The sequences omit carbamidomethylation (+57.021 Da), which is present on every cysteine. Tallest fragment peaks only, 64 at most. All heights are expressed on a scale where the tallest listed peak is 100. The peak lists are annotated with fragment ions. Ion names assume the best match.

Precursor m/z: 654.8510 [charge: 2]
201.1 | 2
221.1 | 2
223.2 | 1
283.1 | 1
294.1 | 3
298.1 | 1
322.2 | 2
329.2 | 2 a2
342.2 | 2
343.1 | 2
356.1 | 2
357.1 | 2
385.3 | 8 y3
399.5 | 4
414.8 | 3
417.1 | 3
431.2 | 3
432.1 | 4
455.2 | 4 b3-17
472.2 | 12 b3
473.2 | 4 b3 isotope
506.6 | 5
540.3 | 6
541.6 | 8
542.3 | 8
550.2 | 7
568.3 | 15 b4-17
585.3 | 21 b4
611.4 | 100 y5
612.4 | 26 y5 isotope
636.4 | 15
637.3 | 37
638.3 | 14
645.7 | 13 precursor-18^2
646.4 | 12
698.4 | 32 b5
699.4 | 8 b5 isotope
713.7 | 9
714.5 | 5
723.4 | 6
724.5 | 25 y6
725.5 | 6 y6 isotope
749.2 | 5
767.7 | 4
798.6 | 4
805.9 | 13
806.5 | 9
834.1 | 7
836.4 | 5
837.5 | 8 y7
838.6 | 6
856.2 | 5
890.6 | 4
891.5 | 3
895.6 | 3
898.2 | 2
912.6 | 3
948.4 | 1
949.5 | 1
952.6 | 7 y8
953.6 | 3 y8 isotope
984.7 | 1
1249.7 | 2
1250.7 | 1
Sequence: [Acetyl]-QWDLLPEPIR
P(correct): 90%
Calculated monoisotopic mass: 1307.6874 Da
Error: +0.0 ppm
Explained intensity: 54%
Protein: SWI/SNF chromatin-remodeling complex subunit SWI1 (SWI1, P09547)
Protein positions: 860-869
Observed mass: 1307.687 Da

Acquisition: Taxon: Saccharomyces cerevisiae. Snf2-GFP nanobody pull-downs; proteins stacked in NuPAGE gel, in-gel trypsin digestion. Recorded for this sample: material: Snf2-GFP affinity purification; extract: GFP nanobody pull-down, in-gel trypsin digest. Peptides were generated by digestion with trypsin. Measurements were performed with Orbitrap Fusion as the instrument. Low-resolution MS/MS; allow 0.5 m/z on fragment masses.